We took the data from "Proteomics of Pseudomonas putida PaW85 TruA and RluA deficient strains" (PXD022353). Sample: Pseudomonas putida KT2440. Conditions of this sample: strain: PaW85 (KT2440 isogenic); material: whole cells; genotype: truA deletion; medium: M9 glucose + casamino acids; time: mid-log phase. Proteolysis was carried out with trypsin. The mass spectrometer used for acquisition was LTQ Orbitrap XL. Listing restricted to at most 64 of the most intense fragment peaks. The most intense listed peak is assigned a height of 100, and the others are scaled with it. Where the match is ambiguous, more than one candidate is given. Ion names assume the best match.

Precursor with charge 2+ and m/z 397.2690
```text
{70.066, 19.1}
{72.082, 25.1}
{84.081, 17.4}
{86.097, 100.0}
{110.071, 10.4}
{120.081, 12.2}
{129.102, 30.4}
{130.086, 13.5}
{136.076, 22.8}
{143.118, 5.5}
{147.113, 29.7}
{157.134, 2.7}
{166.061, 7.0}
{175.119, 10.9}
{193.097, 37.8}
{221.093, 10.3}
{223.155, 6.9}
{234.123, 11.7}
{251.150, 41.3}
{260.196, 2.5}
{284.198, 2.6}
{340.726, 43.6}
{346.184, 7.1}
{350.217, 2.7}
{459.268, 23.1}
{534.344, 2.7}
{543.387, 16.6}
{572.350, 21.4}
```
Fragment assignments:
mz,ion
147.11,y1 +K
260.20,y2 +L
543.39,y5 +VIA
340.73,y6(2+) +H
251.15,b2 +LH
350.22,b3 +V
534.34,b5 +IA
129.10,y1-18
130.09,y1-17
223.16,a2
284.20,int(VIA)
72.08,imm. V
84.08,imm. K-17
86.10,imm. L/I
110.07,imm. H
Sequences that fit:
* LHVIALK, probability 99%
Mods: none
Matched intensity: 64%
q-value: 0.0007
Protein match: Alginate biosynthesis transcriptional regulatory protein AlgB (PP_4696, Q88DX2)
Position in protein: 313-319
Taxon: Pseudomonas putida
Observed mass: 792.523 Da